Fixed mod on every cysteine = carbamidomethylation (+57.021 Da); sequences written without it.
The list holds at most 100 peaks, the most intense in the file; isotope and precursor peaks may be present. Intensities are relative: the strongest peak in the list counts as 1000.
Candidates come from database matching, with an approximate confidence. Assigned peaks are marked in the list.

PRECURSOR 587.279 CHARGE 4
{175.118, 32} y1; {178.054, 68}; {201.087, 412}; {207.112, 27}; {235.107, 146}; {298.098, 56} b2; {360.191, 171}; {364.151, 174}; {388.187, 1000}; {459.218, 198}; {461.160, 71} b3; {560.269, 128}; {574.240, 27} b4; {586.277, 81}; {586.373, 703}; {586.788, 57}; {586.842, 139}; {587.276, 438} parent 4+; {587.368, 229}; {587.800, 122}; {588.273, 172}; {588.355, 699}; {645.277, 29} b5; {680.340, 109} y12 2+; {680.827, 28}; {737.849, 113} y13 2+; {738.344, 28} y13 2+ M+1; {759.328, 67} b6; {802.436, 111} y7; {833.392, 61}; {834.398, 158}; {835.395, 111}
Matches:
#1 CHYLANIDGSEFHELSANLR, fairly confident, 90%
Mods: only the fixed ones; Calculated monoisotopic mass: 2345.0859 Da; Explained intensity: 18%; Backbone bonds with an ion: 9 of 19; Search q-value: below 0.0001; Neutral mass: 2345.087 Da; Stretches of unproven order: C1-H2, G9-H13, E14-L19

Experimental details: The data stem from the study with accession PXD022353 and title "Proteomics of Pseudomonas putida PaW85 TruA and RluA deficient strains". Organism: Pseudomonas putida KT2440. Sample details: strain: PaW85 (KT2440 isogenic); material: whole cells; genotype: wild type; medium: M9 glucose + casamino acids; time: mid-log phase. The proteins were cleaved with trypsin. Instrument: LTQ Orbitrap XL.